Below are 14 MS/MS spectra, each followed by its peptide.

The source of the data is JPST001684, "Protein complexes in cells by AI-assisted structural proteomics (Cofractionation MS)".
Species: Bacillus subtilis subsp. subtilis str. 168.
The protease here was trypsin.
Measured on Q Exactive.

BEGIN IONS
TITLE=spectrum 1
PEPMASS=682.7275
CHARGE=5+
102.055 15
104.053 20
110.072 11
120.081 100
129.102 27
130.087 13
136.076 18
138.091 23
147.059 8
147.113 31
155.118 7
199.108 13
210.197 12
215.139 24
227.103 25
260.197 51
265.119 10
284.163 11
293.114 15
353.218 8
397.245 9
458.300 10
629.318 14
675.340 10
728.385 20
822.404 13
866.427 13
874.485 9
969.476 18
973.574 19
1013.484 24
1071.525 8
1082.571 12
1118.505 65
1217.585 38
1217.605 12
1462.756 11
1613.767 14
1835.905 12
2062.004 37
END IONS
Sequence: RHTSFVSC[+71.0371]EVMPEFNDEIDIDIRTEDIK
Match confidence: fairly high
Peak annotations: 147.113 = y1+, 260.197 = y2+, 1835.905 = y15+, 2062.004 = y17+, 629.318 = b5+, 728.385 = b6+, 1118.505 = b9+, 1217.585 = b10+, 129.102 = y1-H2O+, 130.087 = y1-NH3+, 199.108 = int PE-CO, 227.103 = int PE, 102.055 = E immonium, 104.053 = M immonium, 110.072 = H immonium, 120.081 = F immonium

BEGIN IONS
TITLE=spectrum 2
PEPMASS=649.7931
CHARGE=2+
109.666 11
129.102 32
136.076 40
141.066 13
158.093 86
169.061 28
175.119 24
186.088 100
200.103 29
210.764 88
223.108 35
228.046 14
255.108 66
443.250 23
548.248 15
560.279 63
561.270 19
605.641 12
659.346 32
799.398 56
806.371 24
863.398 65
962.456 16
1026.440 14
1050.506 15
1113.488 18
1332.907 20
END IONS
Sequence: NASYGM[+15.9949]VGDVNR
Match confidence: high
Modified residues: oxidation on M6; Order not fixed by the main ion series: N1-A2, S3-Y4, G8-N11
Peak annotations: 175.119 = y1+, 560.279 = y5+, 659.346 = y6+, 806.371 = y7+, 863.398 = y8+, 1113.488 = y10+, 186.088 = b2+, 548.248 = y10-H2O++, 169.061 = b2-NH3+, 255.108 = b3-H2O+, 158.093 = a2+, 136.076 = Y immonium

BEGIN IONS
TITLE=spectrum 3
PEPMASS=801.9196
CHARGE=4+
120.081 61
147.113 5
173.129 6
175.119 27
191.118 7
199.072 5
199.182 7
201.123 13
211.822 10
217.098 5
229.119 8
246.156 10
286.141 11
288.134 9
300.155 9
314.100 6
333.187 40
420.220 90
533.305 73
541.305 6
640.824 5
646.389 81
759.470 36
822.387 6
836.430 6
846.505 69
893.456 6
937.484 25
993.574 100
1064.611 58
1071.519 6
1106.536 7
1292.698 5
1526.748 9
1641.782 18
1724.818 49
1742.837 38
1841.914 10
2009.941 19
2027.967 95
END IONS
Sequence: ERGVVGTHTPYTLDDTVADLAFSLILSSAR
Match confidence: high
Modified residues: none; Order not fixed by the main ion series: E1-V5, G6-H8, P10-D14, A18-D19
Peak annotations: 175.119 = y1+, 246.156 = y2+, 333.187 = y3+, 420.220 = y4+, 533.305 = y5+, 646.389 = y6+, 759.470 = y7+, 846.505 = y8+, 993.574 = y9+, 1064.611 = y10+, 541.305 = b5+, 836.430 = b8+, 937.484 = b9+, 1526.748 = b14+, 1641.782 = b15+, 1742.837 = b16+, 1841.914 = b17+, 2027.967 = b19+, 1106.536 = b21++, 640.824 = b12-H2O++, 1724.818 = b16-H2O+, 2009.941 = b19-H2O+, 173.129 = int TV-CO, 201.123 = int TV, 229.119 = int LD, 286.141 = int VAD, 300.155 = int ADL, 120.081 = F immonium

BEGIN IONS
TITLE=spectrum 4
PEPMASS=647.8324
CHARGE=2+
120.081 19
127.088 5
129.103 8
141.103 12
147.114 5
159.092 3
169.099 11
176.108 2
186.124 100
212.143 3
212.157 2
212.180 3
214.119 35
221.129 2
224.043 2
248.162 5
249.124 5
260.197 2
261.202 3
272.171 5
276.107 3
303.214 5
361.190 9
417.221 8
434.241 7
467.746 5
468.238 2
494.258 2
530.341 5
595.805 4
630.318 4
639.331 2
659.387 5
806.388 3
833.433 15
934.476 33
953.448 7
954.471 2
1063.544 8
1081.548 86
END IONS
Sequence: NVFTC[+71.0371]ENIRK
Match confidence: fairly high
Peak annotations: 147.114 = y1+, 303.214 = y2+, 530.341 = y4+, 659.387 = y5+, 833.433 = y6+, 417.221 = y6++, 934.476 = y7+, 467.746 = y7++, 1081.548 = y8+, 214.119 = b2+, 361.190 = b3+, 129.103 = y1-H2O+, 1063.544 = y8-H2O+, 186.124 = a2+, 639.331 = parent-NH3++, 221.129 = int FT-CO, 249.124 = int FT, 120.081 = F immonium

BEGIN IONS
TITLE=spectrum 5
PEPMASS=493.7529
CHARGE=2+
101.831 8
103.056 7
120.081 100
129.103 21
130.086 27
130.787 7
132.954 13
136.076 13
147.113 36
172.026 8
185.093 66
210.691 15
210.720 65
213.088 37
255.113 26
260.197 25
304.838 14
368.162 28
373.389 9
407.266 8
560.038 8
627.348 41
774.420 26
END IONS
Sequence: DPFGYFLK
Match confidence: high
Modified residues: none; Order not fixed by the main ion series: D1-P2, G4-Y5
Peak annotations: 147.113 = y1+, 260.197 = y2+, 407.266 = y3+, 627.348 = y5+, 774.420 = y6+, 213.088 = b2+, 129.103 = y1-H2O+, 130.086 = y1-NH3+, 185.093 = a2+, 368.162 = int FGY, 120.081 = F immonium, 136.076 = Y immonium

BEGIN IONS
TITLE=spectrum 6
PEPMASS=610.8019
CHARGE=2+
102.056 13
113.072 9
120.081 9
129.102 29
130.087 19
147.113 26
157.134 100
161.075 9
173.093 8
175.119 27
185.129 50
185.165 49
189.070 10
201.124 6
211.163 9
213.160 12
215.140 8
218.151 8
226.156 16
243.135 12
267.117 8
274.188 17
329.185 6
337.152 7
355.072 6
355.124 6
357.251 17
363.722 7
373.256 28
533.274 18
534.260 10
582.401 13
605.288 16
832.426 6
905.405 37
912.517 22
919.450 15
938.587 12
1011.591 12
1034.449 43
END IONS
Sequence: GMLSNLAGTNDK
Match confidence: high
Modified residues: none; Order not fixed by the main ion series: G1-M2, N5-L6, G8-D11
Peak annotations: 147.113 = y1+, 534.260 = y5+, 605.288 = y6+, 832.426 = y8+, 919.450 = y9+, 189.070 = b2+, 129.102 = y1-H2O+, 130.087 = y1-NH3+, 161.075 = a2+

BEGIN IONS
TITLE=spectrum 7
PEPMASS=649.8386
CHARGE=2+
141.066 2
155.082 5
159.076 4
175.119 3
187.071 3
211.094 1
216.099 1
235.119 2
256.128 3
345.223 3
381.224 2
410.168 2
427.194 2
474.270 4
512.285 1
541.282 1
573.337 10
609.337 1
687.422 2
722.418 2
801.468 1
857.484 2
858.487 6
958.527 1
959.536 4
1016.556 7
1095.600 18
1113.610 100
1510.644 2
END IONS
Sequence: GEPGTGNIVEAVR
Match confidence: high
Modified residues: none; Order not fixed by the main ion series: G1-E2, P3-G4, G6-I8, A11-V12
Peak annotations: 175.119 = y1+, 345.223 = y3+, 474.270 = y4+, 573.337 = y5+, 857.484 = y8+, 958.527 = y9+, 187.071 = b2+, 159.076 = a2+, 256.128 = a3+, 216.099 = int GTG, 427.194 = int PGTGN

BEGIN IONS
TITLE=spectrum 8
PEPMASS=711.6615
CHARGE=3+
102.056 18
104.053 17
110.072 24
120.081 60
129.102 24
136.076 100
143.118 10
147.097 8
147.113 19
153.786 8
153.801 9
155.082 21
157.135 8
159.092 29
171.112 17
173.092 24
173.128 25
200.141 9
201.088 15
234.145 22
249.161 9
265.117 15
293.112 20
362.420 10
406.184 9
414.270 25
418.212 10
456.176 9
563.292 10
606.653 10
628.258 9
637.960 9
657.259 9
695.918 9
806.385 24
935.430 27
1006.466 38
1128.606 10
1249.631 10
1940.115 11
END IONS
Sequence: EAYEYIMNLAENETDLSK
Match confidence: fairly high
Modified residues: none; Order not fixed by the main ion series: E1-A2, Y3-L9, N12-L16
Peak annotations: 147.113 = y1+, 234.145 = y2+, 806.385 = y7+, 935.430 = y8+, 1006.466 = y9+, 201.088 = b2+, 129.102 = y1-H2O+, 102.056 = a1+, 173.092 = a2+, 265.117 = int YE-CO, 293.112 = int YE, 456.176 = int YEY, 104.053 = M immonium, 136.076 = Y immonium

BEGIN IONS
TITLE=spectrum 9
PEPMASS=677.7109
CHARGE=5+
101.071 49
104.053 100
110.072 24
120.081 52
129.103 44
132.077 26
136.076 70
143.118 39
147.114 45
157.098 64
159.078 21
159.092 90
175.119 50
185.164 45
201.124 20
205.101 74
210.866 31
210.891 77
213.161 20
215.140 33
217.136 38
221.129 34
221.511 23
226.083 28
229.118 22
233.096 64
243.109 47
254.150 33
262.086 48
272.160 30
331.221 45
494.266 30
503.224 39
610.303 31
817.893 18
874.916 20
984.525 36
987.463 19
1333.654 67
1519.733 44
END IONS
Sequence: SC[+71.0371]QLMMGITMLDQNNNWNTMPAHVHDRR
Match confidence: fairly high
Peak annotations: 175.119 = y1+, 331.221 = y2+, 494.266 = y8++, 610.303 = y10++, 1333.654 = y11+, 1519.733 = y12+, 262.086 = b2+, 503.224 = b4+, 254.150 = int GIT-H2O, 272.160 = int GIT, 101.071 = Q immonium, 104.053 = M immonium, 110.072 = H immonium, 159.092 = W immonium

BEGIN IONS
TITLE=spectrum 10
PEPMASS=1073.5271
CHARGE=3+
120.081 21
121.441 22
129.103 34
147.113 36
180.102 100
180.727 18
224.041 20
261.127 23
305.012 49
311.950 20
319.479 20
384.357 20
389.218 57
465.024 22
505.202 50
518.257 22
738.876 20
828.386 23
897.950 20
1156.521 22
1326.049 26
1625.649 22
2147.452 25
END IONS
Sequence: LM[+15.9949]DEPEDKLPRPVGADLGLVNDYFEGGQK
Match confidence: fairly high
Modified residues: oxidation on M2; Order not fixed by the main ion series: L1-M2, D3-E4, P5-L19, V20-D22, Y23-F24, G26-Q28
Peak annotations: 147.113 = y1+, 389.218 = y4+, 518.257 = y5+, 828.386 = y7+, 1156.521 = y10+, 261.127 = b2+, 505.202 = b4+, 129.103 = y1-H2O+, 120.081 = F immonium

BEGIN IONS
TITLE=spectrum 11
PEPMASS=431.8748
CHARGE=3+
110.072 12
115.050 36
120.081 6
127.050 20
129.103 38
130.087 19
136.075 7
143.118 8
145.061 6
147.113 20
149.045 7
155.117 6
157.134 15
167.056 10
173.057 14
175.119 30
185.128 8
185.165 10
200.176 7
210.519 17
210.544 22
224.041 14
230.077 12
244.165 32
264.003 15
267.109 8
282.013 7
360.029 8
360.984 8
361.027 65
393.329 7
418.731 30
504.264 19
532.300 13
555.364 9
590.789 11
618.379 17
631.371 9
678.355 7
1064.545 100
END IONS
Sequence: GGDGGNGMVAFRR
Match confidence: fairly high
Modified residues: none; Order not fixed by the main ion series: G5-N6, G7-R12
Peak annotations: 175.119 = y1+, 418.731 = y7++, 504.264 = y9++, 1064.545 = y10+, 115.050 = b2+, 230.077 = b3+, 532.300 = y4-NH3+, 631.371 = y5-NH3+, 120.081 = F immonium

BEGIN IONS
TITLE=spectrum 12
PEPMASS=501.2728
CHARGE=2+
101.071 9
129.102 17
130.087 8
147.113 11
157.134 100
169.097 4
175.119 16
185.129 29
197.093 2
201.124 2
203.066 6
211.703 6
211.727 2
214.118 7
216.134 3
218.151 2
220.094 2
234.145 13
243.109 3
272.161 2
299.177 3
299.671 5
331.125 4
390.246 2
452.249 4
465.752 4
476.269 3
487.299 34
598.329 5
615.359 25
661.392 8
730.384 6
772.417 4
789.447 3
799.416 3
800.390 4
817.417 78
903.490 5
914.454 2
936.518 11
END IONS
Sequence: AISDQPSKR
Match confidence: high
Modified residues: none; Order not fixed by the main ion series: S7-K8
Peak annotations: 175.119 = y1+, 390.246 = y3+, 487.299 = y4+, 615.359 = y5+, 730.384 = y6+, 817.417 = y7+, 465.752 = y8++, 185.129 = b2+, 272.161 = b3+, 598.329 = y5-NH3+, 299.177 = y5-H2O++, 299.671 = y5-NH3++, 800.390 = y7-NH3+, 157.134 = a2+, 201.124 = int IS, 203.066 = int SD, 216.134 = int SK, 331.125 = int SDQ, 101.071 = Q immonium

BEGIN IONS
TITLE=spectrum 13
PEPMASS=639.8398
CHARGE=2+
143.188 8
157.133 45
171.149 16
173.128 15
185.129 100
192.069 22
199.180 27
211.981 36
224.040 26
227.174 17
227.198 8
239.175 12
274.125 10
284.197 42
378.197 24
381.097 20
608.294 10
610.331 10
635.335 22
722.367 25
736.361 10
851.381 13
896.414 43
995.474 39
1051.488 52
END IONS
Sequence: ALVVC[+71.0371]SSGIGSSK
Match confidence: fairly high
Peak annotations: 378.197 = y4+, 635.335 = y7+, 722.367 = y8+, 896.414 = y9+, 995.474 = y10+, 185.129 = b2+, 284.197 = b3+, 157.133 = a2+

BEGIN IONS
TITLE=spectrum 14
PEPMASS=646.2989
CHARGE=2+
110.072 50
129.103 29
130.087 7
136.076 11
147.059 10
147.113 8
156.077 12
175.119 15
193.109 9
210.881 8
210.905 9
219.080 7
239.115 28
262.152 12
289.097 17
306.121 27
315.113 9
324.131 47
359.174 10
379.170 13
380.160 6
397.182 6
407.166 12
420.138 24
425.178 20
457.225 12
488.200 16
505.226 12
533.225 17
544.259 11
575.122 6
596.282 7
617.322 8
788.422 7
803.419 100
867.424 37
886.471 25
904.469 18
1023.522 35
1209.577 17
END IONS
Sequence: ADHTPVWYM[+15.9949]R
Match confidence: fairly high
Modified residues: oxidation on M9; Order not fixed by the main ion series: A1-H3, P5-M9
Peak annotations: 175.119 = y1+, 867.424 = y6+, 324.131 = b3+, 425.178 = b4+, 803.419 = y6-CH4SO+, 904.469 = y7-CH4SO+, 544.259 = y8-H2O++, 306.121 = b3-H2O+, 407.166 = b4-H2O+, 397.182 = a4+, 110.072 = H immonium, 136.076 = Y immonium